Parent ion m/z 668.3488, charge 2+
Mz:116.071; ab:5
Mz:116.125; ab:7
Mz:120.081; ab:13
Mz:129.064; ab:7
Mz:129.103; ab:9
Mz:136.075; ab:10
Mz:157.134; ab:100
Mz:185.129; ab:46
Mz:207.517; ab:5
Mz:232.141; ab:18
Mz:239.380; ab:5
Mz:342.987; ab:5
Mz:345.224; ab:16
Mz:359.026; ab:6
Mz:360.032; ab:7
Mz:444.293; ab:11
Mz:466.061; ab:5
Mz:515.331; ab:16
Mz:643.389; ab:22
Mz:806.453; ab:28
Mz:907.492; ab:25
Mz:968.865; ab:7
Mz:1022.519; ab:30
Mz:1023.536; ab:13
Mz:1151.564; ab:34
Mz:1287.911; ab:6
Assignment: ALEDTYQAVLRG - confident
Calculated monoisotopic mass: 1334.6830 Da | Mass error: +0.0 ppm | Bond coverage: 9 of 11 | From protein: Phenylalanine--tRNA ligase beta subunit (pheT, P17922) | Location: 793-804 | Taxon: Bacillus subtilis | Precursor neutral mass: 1334.683 Da | Residues the ladder does not order: A1-L2, R11-G12
Explained peaks: 157.134 [a2], 185.129 [b2], 1151.564 [y10], 1022.519 [y9], 806.453 [y7], 907.492 [y8], 643.389 [y6], 232.141 [y2], 345.224 [y3], 515.331 [y5], 444.293 [y4], 136.075 [imm. Y]

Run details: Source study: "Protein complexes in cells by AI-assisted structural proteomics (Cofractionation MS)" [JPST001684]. Source organism: Bacillus subtilis subsp. subtilis str. 168. Proteins were subjected to digestion with trypsin. Run on Q Exactive.